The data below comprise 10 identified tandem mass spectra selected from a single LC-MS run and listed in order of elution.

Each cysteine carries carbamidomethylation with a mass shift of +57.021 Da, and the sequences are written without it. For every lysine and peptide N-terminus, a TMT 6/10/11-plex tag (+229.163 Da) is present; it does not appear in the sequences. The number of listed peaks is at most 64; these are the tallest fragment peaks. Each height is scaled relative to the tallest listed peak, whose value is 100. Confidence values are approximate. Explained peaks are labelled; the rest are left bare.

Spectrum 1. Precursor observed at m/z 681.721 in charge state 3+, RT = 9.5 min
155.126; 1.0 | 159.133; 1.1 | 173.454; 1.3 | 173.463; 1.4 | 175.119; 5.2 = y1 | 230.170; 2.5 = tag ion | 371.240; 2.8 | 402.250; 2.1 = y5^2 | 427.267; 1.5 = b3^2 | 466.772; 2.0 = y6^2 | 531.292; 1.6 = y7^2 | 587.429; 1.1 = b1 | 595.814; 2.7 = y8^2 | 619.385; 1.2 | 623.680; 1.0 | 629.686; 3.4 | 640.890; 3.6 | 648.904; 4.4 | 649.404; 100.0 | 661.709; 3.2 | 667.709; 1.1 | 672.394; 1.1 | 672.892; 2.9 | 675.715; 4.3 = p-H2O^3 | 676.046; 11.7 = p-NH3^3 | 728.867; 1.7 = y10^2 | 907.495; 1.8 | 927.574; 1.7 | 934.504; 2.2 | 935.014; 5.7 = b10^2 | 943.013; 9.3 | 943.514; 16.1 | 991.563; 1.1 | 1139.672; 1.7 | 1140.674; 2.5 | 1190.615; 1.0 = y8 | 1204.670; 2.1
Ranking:
- KHEEEEAKAER (firm)
Modified residues: only the fixed ones | Monoisotopic mass: 2042.1365 Da | Bond coverage: 6 of 10 | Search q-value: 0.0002 | Order not fixed by the main ion series: H2-E3, A7-E10

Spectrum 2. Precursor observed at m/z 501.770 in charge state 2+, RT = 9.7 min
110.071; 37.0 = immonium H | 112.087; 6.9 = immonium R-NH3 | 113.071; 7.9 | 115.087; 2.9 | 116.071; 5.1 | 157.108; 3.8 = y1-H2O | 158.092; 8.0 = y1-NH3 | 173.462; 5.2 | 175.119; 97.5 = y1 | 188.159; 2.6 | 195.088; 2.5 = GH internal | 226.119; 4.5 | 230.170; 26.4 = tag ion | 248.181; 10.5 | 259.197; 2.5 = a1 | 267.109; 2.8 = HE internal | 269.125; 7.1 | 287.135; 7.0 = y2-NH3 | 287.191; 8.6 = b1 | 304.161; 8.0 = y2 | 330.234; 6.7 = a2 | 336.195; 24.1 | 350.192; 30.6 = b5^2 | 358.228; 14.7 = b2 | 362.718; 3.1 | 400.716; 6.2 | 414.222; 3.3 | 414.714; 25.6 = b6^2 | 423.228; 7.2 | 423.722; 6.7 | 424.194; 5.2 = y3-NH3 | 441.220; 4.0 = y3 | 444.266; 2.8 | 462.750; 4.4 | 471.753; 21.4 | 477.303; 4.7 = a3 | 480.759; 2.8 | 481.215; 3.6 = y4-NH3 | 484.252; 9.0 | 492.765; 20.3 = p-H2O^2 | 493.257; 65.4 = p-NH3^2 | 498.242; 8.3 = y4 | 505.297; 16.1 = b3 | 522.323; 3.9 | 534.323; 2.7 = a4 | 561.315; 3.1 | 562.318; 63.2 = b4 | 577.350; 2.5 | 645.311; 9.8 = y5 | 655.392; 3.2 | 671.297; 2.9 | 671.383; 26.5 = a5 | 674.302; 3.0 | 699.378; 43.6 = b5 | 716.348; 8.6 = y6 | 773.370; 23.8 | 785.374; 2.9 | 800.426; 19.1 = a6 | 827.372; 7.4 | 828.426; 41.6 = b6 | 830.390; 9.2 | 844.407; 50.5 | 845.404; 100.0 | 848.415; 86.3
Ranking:
- GAFGHER (firm)
Modified residues: only the fixed ones | Monoisotopic mass: 1001.5246 Da | Bond coverage: 6 of 6 | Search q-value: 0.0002 | Order not fixed by the main ion series: none

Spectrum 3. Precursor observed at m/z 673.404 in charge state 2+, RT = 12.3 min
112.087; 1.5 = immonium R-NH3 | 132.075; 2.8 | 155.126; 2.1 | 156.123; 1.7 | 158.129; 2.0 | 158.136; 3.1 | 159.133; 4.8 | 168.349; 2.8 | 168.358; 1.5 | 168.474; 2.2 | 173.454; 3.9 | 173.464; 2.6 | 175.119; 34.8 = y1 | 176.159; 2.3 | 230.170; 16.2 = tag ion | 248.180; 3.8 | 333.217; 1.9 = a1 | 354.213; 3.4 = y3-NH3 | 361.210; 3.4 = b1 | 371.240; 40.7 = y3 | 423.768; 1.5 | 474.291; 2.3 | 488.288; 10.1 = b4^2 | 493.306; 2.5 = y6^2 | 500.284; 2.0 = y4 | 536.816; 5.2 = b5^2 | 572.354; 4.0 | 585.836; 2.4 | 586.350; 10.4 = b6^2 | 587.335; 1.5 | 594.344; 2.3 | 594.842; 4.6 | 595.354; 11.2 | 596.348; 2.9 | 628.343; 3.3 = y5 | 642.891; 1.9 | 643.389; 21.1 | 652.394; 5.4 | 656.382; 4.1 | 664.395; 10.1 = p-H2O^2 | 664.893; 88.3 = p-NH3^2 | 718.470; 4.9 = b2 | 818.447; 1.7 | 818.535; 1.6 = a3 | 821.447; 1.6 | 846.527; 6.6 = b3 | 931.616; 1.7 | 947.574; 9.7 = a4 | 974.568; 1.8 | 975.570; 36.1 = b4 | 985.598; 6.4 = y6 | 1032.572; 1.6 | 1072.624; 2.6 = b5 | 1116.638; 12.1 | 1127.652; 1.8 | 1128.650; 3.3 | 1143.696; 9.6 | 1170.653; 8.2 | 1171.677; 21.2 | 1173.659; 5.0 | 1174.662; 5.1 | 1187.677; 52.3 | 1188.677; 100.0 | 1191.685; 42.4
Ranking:
- MKQEPVR (firm)
Modified residues: only the fixed ones | Monoisotopic mass: 1344.7953 Da | Bond coverage: 6 of 6 | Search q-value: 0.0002 | Order not fixed by the main ion series: none

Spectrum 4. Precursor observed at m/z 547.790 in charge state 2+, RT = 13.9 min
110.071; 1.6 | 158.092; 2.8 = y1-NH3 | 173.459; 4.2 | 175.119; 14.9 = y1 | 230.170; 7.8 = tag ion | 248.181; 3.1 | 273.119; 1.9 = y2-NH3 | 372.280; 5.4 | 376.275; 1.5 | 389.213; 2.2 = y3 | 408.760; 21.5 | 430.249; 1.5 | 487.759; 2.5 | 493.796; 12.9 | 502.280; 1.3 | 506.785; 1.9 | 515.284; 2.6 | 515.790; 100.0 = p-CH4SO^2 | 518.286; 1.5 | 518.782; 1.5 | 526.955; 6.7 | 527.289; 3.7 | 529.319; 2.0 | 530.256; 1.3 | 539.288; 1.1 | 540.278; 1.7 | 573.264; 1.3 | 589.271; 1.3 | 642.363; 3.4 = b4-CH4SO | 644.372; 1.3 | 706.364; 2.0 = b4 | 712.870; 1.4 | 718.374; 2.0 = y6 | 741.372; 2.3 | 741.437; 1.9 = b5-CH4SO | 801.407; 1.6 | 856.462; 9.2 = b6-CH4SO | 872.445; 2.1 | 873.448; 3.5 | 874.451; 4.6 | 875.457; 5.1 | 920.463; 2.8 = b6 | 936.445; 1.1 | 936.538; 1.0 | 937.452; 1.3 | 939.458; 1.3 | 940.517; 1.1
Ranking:
- M[+15.9949]ISEVDR (good)
Modified residues: oxidation on M1 | Monoisotopic mass: 1093.5641 Da | Bond coverage: 3 of 6 | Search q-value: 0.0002 | Order not fixed by the main ion series: I2-E4, V5-D6

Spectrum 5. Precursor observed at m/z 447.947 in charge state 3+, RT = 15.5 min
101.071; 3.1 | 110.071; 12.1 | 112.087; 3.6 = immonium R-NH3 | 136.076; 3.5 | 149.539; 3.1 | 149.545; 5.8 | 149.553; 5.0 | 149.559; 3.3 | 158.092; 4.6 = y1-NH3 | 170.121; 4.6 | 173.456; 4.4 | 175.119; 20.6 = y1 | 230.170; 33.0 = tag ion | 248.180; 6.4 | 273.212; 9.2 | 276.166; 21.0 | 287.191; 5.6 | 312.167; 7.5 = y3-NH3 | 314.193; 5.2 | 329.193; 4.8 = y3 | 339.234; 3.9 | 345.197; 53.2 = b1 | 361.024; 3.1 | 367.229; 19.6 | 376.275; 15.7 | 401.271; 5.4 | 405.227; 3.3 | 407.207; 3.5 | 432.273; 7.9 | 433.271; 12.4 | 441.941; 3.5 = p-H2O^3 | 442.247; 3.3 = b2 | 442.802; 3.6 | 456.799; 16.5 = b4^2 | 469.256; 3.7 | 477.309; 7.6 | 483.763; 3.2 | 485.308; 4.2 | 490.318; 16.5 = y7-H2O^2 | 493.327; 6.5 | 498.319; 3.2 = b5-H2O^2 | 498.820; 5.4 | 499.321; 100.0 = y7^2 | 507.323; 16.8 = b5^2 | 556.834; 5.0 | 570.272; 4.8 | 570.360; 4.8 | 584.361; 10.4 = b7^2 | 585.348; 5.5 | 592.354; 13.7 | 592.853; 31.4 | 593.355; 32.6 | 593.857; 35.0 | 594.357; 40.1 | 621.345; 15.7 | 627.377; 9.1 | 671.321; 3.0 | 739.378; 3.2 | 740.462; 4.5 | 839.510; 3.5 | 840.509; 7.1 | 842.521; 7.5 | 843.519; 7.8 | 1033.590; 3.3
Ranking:
- DPLKTPGR (good)
Modified residues: only the fixed ones | Monoisotopic mass: 1340.8182 Da | Bond coverage: 5 of 7 | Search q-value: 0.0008 | Order not fixed by the main ion series: L3-K4, P6-G7

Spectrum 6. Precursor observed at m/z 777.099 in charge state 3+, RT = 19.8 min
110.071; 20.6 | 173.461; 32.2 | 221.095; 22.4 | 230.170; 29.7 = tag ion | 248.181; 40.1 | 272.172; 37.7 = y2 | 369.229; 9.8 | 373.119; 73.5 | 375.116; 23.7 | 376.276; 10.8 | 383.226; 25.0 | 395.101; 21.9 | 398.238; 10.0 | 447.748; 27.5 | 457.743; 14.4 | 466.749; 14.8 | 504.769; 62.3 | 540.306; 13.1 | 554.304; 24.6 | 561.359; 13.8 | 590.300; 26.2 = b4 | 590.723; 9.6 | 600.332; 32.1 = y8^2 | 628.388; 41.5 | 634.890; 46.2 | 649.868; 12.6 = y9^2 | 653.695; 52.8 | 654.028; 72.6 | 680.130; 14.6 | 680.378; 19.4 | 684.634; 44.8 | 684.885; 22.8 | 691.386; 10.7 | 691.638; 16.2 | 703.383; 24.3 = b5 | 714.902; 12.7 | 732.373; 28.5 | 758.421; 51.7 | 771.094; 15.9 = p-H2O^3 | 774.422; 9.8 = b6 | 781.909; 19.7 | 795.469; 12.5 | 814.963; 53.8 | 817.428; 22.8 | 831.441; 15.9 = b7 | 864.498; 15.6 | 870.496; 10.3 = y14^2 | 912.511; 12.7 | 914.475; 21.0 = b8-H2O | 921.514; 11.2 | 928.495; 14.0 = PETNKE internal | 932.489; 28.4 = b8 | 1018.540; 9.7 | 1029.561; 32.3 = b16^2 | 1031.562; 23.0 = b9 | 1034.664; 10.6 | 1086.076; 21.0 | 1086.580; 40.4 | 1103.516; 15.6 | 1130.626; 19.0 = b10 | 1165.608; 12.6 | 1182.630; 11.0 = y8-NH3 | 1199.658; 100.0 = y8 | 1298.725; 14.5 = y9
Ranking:
- STGDIAGTVVPETNKEPR (good)
Modified residues: only the fixed ones | Monoisotopic mass: 2328.2691 Da | Bond coverage: 8 of 17 | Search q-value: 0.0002 | Order not fixed by the main ion series: S1-D4, P11-E16, P17-R18

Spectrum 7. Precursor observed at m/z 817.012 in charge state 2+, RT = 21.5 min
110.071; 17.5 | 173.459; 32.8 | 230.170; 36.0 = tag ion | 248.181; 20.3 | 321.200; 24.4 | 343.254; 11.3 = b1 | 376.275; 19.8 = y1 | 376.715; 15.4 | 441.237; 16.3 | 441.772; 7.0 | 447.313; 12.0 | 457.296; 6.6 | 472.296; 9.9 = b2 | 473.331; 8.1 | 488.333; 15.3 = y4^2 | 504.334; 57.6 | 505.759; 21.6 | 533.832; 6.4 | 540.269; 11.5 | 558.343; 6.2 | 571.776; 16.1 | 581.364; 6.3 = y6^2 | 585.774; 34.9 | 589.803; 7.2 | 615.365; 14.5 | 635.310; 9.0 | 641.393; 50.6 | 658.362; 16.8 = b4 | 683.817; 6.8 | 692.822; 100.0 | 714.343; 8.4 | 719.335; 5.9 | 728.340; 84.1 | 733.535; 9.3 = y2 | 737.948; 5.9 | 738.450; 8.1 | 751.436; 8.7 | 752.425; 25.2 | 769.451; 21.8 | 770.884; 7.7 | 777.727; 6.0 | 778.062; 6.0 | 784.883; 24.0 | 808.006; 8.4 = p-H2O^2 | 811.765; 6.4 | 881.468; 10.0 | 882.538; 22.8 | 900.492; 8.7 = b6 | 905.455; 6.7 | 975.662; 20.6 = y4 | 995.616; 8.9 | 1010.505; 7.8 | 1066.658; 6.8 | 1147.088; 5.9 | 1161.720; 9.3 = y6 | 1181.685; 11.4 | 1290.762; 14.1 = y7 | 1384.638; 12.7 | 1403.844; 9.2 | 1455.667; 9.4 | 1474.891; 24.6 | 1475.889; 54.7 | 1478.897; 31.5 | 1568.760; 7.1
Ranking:
- LEADLEKK (good)
Modified residues: only the fixed ones | Monoisotopic mass: 1632.0067 Da | Bond coverage: 5 of 7 | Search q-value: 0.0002 | Order not fixed by the main ion series: A3-D4, L5-E6
Probable co-eluting peptide: GAVTGHEECVDALLQHGAK, charge 3, m/z 817.43; its peaks: y2 447.313, b3 457.296, y3 504.334, b4 558.343, b5 615.365, y4 641.393, b6 752.425, y5 769.451, b7 881.468, y6 882.538, y7 995.616, b8 1010.505, y8 1066.658, y9 1181.685, b11 1384.638, b12 1455.667, b13 1568.760

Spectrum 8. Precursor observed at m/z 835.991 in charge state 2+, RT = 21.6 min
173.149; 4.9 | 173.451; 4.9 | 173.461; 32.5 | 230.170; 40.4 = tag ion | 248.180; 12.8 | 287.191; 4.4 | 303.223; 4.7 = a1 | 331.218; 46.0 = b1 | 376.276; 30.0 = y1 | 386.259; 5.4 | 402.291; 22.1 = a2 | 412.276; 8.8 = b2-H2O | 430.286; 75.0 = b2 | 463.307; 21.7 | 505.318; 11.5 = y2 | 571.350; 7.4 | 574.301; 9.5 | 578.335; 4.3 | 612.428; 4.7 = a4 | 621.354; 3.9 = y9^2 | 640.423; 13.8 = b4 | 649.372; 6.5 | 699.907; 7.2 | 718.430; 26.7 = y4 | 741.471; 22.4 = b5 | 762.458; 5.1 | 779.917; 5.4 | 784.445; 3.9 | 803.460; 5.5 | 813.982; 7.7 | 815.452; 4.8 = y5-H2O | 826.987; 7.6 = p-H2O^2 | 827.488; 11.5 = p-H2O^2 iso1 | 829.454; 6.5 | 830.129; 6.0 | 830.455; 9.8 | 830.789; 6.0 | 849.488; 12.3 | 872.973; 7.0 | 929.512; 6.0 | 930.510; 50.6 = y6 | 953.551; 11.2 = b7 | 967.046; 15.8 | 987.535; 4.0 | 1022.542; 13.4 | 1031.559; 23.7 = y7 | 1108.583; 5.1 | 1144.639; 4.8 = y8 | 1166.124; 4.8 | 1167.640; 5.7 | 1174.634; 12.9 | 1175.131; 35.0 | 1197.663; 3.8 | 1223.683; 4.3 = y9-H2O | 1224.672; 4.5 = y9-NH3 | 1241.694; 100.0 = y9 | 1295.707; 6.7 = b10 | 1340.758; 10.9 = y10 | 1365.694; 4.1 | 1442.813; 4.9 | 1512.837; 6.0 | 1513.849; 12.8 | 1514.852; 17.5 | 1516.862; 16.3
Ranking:
- TVPITPDNVEK (firm)
Modified residues: only the fixed ones | Monoisotopic mass: 1669.9656 Da | Bond coverage: 8 of 10 | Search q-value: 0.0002 | Order not fixed by the main ion series: P6-D7, N8-V9

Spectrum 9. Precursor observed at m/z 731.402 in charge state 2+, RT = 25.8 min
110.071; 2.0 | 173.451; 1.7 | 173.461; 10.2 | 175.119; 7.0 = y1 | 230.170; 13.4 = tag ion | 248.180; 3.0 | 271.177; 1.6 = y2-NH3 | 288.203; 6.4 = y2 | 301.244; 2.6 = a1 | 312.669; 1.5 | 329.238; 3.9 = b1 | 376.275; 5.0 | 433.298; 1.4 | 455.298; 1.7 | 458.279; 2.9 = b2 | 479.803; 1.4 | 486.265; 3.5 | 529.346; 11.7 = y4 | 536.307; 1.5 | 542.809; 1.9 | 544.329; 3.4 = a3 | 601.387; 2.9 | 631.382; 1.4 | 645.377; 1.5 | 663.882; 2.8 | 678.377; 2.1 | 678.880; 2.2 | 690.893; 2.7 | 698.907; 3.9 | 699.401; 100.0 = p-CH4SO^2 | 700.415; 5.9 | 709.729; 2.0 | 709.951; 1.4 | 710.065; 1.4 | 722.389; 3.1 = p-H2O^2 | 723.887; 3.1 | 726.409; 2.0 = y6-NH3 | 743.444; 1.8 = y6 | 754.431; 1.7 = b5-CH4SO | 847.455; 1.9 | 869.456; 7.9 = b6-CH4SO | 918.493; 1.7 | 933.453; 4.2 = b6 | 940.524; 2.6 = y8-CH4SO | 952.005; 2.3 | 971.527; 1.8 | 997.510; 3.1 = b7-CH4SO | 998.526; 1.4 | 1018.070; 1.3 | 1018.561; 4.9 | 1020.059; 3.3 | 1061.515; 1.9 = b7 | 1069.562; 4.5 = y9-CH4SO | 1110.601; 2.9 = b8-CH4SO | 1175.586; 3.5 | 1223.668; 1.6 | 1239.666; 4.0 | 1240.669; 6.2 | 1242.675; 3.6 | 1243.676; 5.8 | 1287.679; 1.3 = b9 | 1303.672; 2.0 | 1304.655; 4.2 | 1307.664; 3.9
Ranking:
- VENM[+15.9949]VDQLLR (firm)
Modified residues: oxidation on M4 | Monoisotopic mass: 1460.7860 Da | Bond coverage: 7 of 9 | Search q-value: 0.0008 | Order not fixed by the main ion series: N3-M4, V5-D6

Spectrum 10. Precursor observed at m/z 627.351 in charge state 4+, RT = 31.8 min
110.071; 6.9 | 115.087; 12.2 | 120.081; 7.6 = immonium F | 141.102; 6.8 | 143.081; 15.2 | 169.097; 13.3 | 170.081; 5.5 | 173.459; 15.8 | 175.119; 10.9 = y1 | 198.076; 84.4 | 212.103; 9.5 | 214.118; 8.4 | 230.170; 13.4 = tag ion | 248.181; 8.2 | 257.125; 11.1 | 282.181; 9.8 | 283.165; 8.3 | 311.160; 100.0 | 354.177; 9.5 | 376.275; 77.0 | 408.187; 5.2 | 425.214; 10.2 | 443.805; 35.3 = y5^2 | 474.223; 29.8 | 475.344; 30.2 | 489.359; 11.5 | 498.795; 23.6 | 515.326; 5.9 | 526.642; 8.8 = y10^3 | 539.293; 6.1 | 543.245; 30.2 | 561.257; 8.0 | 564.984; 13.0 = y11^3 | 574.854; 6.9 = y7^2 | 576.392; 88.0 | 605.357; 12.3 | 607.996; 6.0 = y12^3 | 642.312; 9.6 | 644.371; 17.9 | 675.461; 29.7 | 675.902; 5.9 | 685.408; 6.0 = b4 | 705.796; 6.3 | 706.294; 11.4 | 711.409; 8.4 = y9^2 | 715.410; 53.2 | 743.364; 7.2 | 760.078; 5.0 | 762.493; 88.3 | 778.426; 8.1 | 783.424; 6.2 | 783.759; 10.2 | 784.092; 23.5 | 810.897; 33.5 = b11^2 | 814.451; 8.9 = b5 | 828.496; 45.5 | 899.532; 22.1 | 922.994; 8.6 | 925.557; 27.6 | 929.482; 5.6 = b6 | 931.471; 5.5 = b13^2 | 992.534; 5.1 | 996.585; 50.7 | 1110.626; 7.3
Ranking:
- LVNEEDRSWFDQLLKR (good)
Modified residues: only the fixed ones | Monoisotopic mass: 2505.3746 Da | Bond coverage: 8 of 15 | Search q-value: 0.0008 | Order not fixed by the main ion series: L1-E4, S8-W9, F10-D11, Q12-L13, L14-K15

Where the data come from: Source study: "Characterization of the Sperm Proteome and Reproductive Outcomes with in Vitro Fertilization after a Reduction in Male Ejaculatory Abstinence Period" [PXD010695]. The biological source of the sample is Homo sapiens. The sample: material: sperm from semen; clinical group: normal. For digestion, trypsin was used. These are HCD spectra acquired on Orbitrap Fusion.